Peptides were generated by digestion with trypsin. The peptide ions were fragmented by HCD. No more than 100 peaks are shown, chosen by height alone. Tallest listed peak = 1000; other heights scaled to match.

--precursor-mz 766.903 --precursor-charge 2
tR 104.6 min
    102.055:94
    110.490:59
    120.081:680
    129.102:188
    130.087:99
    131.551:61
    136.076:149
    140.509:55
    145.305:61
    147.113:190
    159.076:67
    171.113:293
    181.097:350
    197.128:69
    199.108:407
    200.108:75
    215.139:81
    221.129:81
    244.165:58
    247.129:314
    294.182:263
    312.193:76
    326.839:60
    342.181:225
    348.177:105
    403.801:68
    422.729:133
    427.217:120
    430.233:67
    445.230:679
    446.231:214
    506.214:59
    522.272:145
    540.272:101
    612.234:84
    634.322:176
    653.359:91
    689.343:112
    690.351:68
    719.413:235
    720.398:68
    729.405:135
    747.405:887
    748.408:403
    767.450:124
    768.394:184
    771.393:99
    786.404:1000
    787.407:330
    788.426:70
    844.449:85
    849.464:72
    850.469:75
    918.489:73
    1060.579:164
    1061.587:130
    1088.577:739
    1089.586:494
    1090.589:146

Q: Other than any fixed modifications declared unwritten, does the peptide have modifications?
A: Modifications to report: none.

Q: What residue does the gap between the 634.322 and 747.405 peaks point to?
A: The peaks are 113.083 apart, matching leucine or isoleucine (L/I) with residue mass 113.084.

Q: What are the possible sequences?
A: {"KSDVGFLPPFPTLD": "high"}

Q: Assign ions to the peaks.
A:
m/z 120.081: imm. F
m/z 197.128: int TL-H2O
m/z 199.108: b2-NH3
m/z 215.139: int TL
m/z 247.129: y2
m/z 294.182: int PTL-H2O
m/z 312.193: int PTL
m/z 342.181: int PPF
m/z 348.177: y3
m/z 422.729: b8++
m/z 427.217: y4-H2O
m/z 430.233: b4
m/z 445.230: y4
m/z 446.231: y4 13C
m/z 634.322: b6
m/z 719.413: a7
m/z 747.405: b7
m/z 748.408: b7 13C
m/z 786.404: y7
m/z 787.407: y7 13C
m/z 844.449: b8
m/z 1060.579: a10
m/z 1061.587: a10 13C
m/z 1088.577: b10
m/z 1089.586: b10 13C
m/z 1090.589: b10 13C2

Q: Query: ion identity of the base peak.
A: mz=786.404; ion=y7; description=the last 7 residues (PPFPTLD), charge 1+